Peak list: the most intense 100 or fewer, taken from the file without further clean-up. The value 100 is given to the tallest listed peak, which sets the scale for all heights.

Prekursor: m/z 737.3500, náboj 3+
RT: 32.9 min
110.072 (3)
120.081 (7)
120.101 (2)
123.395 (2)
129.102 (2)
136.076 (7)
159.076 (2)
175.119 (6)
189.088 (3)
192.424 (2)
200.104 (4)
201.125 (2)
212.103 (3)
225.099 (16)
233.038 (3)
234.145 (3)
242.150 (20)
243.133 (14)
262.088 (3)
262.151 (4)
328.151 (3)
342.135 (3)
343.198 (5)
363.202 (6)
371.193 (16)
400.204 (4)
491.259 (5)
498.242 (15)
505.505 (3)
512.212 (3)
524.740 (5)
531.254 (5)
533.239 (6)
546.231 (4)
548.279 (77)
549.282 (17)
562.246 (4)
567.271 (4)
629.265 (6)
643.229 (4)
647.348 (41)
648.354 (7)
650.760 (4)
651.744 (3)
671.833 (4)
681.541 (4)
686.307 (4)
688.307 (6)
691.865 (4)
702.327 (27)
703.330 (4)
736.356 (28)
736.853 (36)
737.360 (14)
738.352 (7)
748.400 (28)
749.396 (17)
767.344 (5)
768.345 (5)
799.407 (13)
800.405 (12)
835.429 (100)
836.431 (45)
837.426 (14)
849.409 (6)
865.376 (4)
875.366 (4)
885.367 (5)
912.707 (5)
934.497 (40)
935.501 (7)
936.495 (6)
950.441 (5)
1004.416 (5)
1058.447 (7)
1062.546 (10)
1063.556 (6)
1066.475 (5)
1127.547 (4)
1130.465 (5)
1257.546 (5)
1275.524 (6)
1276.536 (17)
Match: GALETDNSN(+0.98)SSAQVSTVGQTSR (uncertain, 45%); alternatively GALETDN(+0.98)SNSSAQVSTVGQTSR (outside chance, 35%); alternatively GALETDNSNSSAQVSTVGQTSR selected as M+1 (outside chance, 15%)
Protein match: Trinucleotide repeat-containing gene 6B protein (TNRC6B, Q9UPQ9) | Precursor neutral mass: 2209.028 Da
Marked peaks (top candidate): 159.08 internal SA, 175.12 y1+, 189.09 internal ST, 200.10 internal AQ, 201.13 internal TV, 242.15 b3+, 243.13 internal LE, 262.15 y2+, 343.20 a4+, 363.20 y3+, 371.19 b4+, 491.26 y4+, 531.25 y5-NH3+, 548.28 y5+, 549.28 y5+ 13C, 647.35 y6+, 648.35 y6+ 13C, 748.40 y7+, 835.43 y8+, 836.43 y8+ 13C, 885.37 b9-H2O+, 934.50 y9+, 935.50 y9+ 13C, 1062.55 y10+, 1063.56 y10+ 13C, 1130.47 b12-H2O+, 1276.54 b13+

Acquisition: Taxonomy: Homo sapiens. The sample was digested using trypsin. The data were collected using HCD fragmentation.